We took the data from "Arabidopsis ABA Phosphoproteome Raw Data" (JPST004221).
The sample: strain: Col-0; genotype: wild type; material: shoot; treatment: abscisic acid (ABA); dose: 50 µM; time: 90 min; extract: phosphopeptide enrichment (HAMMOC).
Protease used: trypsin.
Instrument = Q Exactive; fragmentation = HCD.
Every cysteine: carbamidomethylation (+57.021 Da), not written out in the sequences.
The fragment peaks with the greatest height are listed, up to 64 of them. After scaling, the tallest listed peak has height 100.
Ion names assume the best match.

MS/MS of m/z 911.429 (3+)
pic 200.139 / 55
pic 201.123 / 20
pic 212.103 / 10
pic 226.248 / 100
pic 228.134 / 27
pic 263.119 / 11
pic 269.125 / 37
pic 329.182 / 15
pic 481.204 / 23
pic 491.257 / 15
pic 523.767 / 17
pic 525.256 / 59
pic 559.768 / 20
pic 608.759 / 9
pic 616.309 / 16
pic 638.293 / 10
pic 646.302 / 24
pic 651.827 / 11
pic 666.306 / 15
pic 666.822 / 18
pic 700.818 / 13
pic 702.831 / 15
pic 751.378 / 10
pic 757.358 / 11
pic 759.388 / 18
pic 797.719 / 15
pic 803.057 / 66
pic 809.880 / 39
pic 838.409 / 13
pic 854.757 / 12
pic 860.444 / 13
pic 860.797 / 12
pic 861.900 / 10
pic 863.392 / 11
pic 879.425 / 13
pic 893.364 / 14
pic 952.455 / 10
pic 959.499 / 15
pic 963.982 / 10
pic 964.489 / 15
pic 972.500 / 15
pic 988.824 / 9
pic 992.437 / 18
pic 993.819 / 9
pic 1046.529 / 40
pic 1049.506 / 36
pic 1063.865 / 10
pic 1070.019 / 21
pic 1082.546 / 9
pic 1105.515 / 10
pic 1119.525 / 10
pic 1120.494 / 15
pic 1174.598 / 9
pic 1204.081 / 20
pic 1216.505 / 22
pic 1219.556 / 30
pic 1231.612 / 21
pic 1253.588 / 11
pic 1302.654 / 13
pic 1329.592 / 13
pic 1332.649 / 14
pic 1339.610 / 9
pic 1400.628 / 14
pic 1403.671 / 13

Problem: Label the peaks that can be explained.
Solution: 491.257 y4, 638.293 y5 +M(+15.99), 751.378 y6 +L, 838.409 y7 +S, 952.455 y8 +N, 1049.506 y9 +P, 525.256 y9²⁺, 1216.505 y10 +S(+79.97), 608.759 y10²⁺, 1329.592 y11 +L, 1400.628 y12 +A, 700.818 y12²⁺, 757.358 y13²⁺ +I, 228.134 b2 +NL, 1120.494 b11, 1219.556 b12 +V, 1332.649 b13 +I, 1403.671 b14 +A, 559.768 y10-H3PO4²⁺, 1231.612 y11-H3PO4, 616.309 y11-H3PO4²⁺, 1302.654 y12-H3PO4, 651.827 y12-H3PO4²⁺, 963.982 y18-H3PO4²⁺, 1070.019 y20-H3PO4²⁺, 1204.081 y23-H3PO4²⁺, 200.139 a2, 201.123 internal SL, 212.103 internal NP, 269.125 internal PGN, 481.204 internal PGNPD, 964.489 y18-H3PO4²⁺ 13C

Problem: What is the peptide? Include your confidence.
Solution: NLPGNPDPDAEVIALS(+79.97)PNSLM(+15.99)TTNR (99%)

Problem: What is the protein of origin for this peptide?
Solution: Zinc finger protein BALDIBIS (BIB, Q944L3), residues 43 to 67.

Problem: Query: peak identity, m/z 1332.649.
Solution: m/z 1332.649 is due to b13, that is, the first 13 residues (NLPGNPDPDAEVI), charge 1+.